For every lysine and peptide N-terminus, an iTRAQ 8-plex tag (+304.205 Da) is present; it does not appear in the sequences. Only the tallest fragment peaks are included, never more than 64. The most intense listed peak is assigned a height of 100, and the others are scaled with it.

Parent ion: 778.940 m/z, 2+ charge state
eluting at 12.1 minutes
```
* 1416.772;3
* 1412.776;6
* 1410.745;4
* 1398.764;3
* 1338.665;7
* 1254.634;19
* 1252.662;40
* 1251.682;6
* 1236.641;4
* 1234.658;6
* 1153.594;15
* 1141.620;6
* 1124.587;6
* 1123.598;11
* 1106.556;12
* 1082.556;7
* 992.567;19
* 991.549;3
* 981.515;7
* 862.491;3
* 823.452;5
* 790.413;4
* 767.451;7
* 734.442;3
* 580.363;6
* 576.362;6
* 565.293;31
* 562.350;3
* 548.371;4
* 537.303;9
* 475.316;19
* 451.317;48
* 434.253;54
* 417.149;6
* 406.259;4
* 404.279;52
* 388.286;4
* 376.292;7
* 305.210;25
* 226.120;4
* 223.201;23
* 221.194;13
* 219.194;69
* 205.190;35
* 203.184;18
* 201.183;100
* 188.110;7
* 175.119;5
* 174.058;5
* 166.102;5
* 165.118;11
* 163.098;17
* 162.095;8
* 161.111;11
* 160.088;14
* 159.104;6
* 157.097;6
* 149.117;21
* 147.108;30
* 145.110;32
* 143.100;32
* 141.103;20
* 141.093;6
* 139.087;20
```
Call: VATGTGAEDK (0.99)
Mods: only the fixed ones
Elemental formula: C52[13C]14H113N17[15N]2O23
Calculated mass: 1555.8667 Da
Intensity explained: 21%
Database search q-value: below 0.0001
From protein: Glypican-1 (A0A3Q1EEQ1)
Protein positions: 406-415
Protein's organism: Acanthochromis polyacanthus
Precursor neutral mass: 1555.865 Da
Explained peaks:
cleaved tag: 305.210
b_1: 404.279
y_1: 451.317
b_2: 475.316
a_3: 548.371
b_3: 576.362
b_5: 734.442
y_5: 823.452
b_7: 862.491
y_7: 981.515
y_8: 1082.556
b_9: 1106.556
y_9: 1153.594

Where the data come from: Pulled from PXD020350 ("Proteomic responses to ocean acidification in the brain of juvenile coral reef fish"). Sampled organism(s): Acanthochromis polyacanthus. Conditions of this sample: material: whole brain; time: juvenile, 5 weeks old; extract: protein, tryptic peptides, SCX fractionated; mixed channels: control and elevated CO2 (short-term, long-term, inter-generational) for sensitive and tolerant parental phenotypes. Protease used: trypsin. Instrument: Q Exactive HF.